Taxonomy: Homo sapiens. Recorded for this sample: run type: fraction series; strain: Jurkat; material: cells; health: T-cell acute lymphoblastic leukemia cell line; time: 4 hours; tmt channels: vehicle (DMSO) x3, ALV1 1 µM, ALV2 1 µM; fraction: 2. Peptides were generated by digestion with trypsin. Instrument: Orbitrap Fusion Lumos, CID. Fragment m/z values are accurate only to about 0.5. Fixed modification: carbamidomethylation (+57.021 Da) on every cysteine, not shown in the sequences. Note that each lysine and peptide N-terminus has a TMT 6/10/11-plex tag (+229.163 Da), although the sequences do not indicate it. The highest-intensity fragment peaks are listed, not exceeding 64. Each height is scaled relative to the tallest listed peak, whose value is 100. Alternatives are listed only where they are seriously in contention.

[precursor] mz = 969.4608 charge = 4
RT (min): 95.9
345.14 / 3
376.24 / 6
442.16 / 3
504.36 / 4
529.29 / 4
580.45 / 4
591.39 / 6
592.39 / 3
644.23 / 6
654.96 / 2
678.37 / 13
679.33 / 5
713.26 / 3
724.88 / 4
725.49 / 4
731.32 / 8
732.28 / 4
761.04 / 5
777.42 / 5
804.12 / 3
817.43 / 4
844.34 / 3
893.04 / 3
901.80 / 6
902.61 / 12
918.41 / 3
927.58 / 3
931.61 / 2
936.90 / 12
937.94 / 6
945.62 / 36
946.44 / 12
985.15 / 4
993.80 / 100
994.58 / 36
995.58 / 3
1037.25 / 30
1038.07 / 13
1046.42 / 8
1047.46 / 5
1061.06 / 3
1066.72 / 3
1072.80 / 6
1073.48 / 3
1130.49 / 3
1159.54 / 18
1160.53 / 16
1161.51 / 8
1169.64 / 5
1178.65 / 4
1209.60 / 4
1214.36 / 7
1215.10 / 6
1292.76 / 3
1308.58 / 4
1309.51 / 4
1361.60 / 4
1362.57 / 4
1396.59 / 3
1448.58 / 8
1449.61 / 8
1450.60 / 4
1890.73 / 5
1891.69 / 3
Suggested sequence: DPSCQTQISDSPADASPPTGLPDAEDSEVSSQK (near certain)
PTMs: only the fixed ones
Monoisotopic mass: 3873.8104 Da
Error: +1.0 ppm
Intensity explained: 61%
Protein: Zinc finger ZZ-type and EF-hand domain-containing protein 1 (ZZEF1, O43149)
Location: 2034-2066
Neutral mass: 3873.814 Da
Ion assignments: 993.80: y17^2 or b17^2 | 945.62: b16^2 | 1037.25: y18^2 | 1159.54: b8 | 1160.53: b8+i | 678.37: y4 | 1449.61: b11+i | 1046.42: b7 | 1448.58: b11 | 1214.36: y22^2 | 1072.80: y19^2 | 591.39: y3 | 376.24: y1 | 679.33: y4+i | 761.04: y12^2 | 1047.46: b7+i | 777.42: y5 | 504.36: y2 | 1361.60: b10 | 1308.58: y10 | 1309.51: y10+i | 1362.57: b10+i | 529.29: b3 | 1130.49: y20^2 | 592.39: y3+i | 442.16: b2 | 918.41: b6 | 345.14: b1 | 654.96: y10^2